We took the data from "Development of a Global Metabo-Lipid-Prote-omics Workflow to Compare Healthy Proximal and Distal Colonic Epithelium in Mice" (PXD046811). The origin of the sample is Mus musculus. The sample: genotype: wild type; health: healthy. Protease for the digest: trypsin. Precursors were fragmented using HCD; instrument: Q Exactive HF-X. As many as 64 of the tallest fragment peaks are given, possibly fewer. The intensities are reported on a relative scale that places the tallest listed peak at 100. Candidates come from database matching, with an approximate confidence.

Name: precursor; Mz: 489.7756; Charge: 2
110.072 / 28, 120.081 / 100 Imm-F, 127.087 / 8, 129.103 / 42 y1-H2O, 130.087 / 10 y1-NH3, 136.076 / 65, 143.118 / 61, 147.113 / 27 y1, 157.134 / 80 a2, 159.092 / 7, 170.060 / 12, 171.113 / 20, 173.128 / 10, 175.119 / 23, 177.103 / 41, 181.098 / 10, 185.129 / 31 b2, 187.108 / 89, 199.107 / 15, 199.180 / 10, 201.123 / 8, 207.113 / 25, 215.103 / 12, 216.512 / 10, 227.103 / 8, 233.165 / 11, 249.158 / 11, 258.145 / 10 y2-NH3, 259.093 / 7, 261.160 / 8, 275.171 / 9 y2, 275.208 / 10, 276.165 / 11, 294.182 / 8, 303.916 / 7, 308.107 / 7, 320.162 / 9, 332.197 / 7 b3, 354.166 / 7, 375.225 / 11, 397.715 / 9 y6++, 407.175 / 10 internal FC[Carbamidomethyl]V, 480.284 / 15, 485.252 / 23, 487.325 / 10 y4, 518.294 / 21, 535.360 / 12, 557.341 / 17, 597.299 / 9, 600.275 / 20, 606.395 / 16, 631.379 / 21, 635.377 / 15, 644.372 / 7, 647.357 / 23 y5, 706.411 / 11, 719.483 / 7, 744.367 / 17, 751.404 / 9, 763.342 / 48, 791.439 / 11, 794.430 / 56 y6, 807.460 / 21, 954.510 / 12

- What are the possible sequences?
  ALFC[Carbamidomethyl]VLQK [0.99]
Probably co-isolated: GITAFIVEK, charge 2, m/z 489.29; its peaks: 171.113 is b2 | 375.225 is y3 | 635.377 is y5 | 706.411 is y6 | 807.460 is y7